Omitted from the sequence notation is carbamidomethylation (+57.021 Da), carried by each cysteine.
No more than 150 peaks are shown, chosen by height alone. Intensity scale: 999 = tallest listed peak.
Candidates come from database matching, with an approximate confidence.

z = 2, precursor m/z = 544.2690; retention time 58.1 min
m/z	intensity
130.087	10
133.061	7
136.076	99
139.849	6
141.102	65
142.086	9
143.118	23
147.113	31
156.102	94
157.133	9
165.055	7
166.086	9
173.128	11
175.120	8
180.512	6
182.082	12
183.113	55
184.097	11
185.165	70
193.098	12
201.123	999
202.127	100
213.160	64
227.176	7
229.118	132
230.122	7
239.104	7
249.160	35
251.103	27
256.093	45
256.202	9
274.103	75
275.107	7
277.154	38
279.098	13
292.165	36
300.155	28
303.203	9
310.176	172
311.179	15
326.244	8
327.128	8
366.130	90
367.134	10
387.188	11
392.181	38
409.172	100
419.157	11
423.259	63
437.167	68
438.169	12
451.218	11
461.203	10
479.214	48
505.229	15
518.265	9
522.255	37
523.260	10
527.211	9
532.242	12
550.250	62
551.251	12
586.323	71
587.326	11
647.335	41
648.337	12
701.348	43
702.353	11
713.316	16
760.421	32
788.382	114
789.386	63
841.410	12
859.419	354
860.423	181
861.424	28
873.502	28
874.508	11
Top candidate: DIASDYLYK
Match probability: 99%
PTMs: none | Elemental formula: C50H74N10O17 | Error: +0.1 ppm | Bonds covered: 7 of 8 | From protein: Nebulin (Neb, A0A571BF58) | Position in protein: 4483-4491 | Organism: Mus musculus | Order not shown by the fragments: D1-I2
What each peak is: 147.113 y1, 310.176 y2, 423.259 y3, 586.323 y4, 701.348 y5, 788.382 y6, 859.419 y7, 229.118 b2, 300.155 b3, 387.188 b4, 130.087 y1-NH3, 292.165 y2-H2O, 841.410 y7-H2O, 201.123 a2, 249.160 internal YL-CO, 251.103 internal DY-CO, 256.093 internal ASD-H2O, 274.103 internal ASD, 277.154 internal YL, 279.098 internal DY, 366.130 internal SDY, 392.181 internal DYL, 437.167 internal ASDY, 479.214 internal SDYL, 136.076 imm(Y), 202.127 a2 isotope, 230.122 b2 isotope, 275.107 internal ASD isotope, 311.179 y2 isotope, 367.134 internal SDY isotope, 438.169 internal ASDY isotope, 587.326 y4 isotope, 702.353 y5 isotope, 789.386 y6 isotope, 860.423 y7 isotope, 861.424 y7 2nd isotope

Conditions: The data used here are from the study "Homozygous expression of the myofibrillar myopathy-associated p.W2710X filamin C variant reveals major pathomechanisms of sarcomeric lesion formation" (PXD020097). Biological source: Mus musculus. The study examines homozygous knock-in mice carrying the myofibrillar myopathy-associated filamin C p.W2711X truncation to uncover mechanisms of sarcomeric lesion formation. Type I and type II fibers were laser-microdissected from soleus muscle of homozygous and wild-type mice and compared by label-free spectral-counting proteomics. Sample details: material: soleus muscle fiber sarcoplasm, laser-microdissected; extract: tryptic digest. Enzyme: trypsin. Acquisition instrument: Q Exactive.